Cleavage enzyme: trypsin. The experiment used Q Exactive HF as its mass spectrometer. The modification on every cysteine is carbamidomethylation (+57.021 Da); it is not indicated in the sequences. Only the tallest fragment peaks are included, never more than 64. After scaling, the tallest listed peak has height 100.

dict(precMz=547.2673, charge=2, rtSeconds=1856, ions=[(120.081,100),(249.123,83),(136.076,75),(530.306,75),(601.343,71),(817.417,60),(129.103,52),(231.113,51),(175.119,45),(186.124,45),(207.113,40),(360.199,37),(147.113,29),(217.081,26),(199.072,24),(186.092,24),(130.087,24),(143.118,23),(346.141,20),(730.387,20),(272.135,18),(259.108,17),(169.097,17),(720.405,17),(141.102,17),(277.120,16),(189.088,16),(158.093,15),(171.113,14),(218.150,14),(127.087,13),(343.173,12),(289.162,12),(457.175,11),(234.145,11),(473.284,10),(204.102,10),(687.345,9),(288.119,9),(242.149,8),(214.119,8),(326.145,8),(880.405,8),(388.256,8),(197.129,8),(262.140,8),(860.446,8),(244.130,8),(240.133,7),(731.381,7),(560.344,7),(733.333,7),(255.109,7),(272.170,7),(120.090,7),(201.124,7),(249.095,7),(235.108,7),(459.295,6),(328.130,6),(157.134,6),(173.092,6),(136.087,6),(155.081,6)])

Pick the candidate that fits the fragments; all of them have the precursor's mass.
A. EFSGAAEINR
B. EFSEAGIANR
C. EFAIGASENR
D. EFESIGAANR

B
b and y ions with a match: 5 for A, 9 for B, 4 for C and 6 for D.

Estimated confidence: 99%
Interpreted peaks:
175.119	y1
289.162	y2
360.199	y3
473.284	y4
530.306	y5
601.343	y6
730.387	y7
817.417	y8
277.120	b2
158.093	y1-NH3
272.135	y2-NH3
343.173	y3-NH3
259.108	b2-H2O
346.141	b3-H2O
249.123	a2
143.118	int GI-CO
171.113	int GI
189.088	int SE-CO
199.072	int SE-H2O
207.113	int FS-CO
217.081	int SE
235.108	int FS
242.149	int AGI
288.119	int SEA
120.081	imm. F